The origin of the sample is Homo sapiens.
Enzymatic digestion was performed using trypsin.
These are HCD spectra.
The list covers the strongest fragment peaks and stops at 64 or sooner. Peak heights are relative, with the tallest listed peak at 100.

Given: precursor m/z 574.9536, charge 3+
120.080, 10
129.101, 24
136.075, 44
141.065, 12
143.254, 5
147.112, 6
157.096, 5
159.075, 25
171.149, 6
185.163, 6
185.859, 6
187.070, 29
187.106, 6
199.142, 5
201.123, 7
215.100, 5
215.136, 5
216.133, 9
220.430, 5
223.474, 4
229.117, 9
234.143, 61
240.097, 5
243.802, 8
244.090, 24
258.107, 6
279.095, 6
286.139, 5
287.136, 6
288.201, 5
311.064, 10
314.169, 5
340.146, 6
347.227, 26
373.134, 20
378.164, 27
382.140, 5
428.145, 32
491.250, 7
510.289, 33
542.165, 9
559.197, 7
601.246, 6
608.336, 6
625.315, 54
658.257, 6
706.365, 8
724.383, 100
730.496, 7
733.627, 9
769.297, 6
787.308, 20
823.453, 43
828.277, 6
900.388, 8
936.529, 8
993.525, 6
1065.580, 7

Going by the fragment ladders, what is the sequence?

The neutral mass is 1721.839 Da for the 3+ precursor at m/z 574.9536.

The y ladder begins at 19.018 (water plus a proton) and is read from the C-terminus:
y1 147.112: +128.094 = K
y2 234.143: +87.031 = S
y3 347.227: +113.084 = L/I
y4 510.289: +163.062 = Y
y5 625.315: +115.026 = D
y6 724.383: +99.068 = V
y7 823.453: +99.070 = V
y8 936.529: +113.076 = L/I
y9 1065.580: +129.051 = E
From the final y ion to the full peptide (MH+): 657.27 = a gap of unknown composition

b series (read from the N-terminus; start 1.007, a proton):
b(n) 187.070: +186.063 = a mass that would fit W, or A + D, or E + G
b(n) 559.197: +372.127 = a gap of unknown composition
b(n) 658.257: +99.060 = V
b(n) 787.308: +129.051 = E
b(n) 900.388: +113.080 = L/I

What the steps support is [gap 186.063][gap 372.127]VELVVDYLSK; they leave the rest open. L = Leu or Ile.

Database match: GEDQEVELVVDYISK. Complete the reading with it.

- GE: calculated 186.064, observed 186.063
- DQE: calculated 372.128, observed 372.127
The whole peptide comes to 1721.836 Da, against 1721.839 measured.

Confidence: 99%
Assigned peaks:
mz,ion
129.101,y(1)-H2O
136.075,immonium Y
147.112,y(1)
159.075,a(2)
171.149,VV-CO internal
187.070,b(2)
187.106,VD-CO internal
199.142,VV internal
201.123,IS internal
215.100,VD internal
216.133,y(2)-H2O
229.117,EV internal
234.143,y(2)
240.097,QE-H2O internal
244.090,DQ internal
258.107,QE internal
279.095,DY internal
314.169,VVD internal
347.227,y(3)
373.134,EDQ internal
378.164,VDY internal
491.250,VDYI internal
510.289,y(4)
542.165,b(5)-NH3
559.197,b(5)
625.315,y(5)
658.257,b(6)
706.365,y(6)-H2O
724.383,y(6)
769.297,b(7)-H2O
787.308,b(7)
823.453,y(7)
900.388,b(8)
936.529,y(8)
1065.580,y(9)